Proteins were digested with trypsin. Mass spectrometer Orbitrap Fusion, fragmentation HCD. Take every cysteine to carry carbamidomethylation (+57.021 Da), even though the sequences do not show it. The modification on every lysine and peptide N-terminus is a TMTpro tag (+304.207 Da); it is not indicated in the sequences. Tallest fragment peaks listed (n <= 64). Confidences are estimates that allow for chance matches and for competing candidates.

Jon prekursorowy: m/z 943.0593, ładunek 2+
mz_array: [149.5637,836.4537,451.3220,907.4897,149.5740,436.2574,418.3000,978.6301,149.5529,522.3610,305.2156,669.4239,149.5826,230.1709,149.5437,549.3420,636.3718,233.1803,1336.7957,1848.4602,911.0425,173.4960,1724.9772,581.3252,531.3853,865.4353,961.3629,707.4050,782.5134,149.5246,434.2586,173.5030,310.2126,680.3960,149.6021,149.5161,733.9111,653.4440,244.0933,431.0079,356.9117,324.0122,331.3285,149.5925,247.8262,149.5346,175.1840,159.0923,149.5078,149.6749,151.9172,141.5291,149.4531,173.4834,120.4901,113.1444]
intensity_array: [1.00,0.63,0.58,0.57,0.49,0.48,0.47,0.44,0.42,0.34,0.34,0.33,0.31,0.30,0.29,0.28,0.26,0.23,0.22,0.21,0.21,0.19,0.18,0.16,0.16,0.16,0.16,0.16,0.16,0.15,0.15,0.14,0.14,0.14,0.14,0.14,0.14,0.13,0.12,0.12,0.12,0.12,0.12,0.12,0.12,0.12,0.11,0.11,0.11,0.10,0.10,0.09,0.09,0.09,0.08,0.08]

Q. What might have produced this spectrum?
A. MISAEAPVLFAK 99%

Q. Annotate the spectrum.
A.
| m/z | ion |
|---|---|
| 836.4537 | b5 |
| 451.3220 | y1 |
| 907.4897 | b6 |
| 436.2574 | b1 |
| 978.6301 | y6 |
| 522.3610 | y2 |
| 305.2156 | intact tag |
| 669.4239 | y3 |
| 549.3420 | b2 |
| 636.3718 | b3 |
| 1336.7957 | y10 |
| 707.4050 | b4 |
| 782.5134 | y4 |
| 310.2126 | internal PVL |

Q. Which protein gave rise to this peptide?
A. Nuclear transcription factor Y subunit gamma (Nfyc, P70353), residues 60 to 71.

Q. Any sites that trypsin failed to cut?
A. Zero.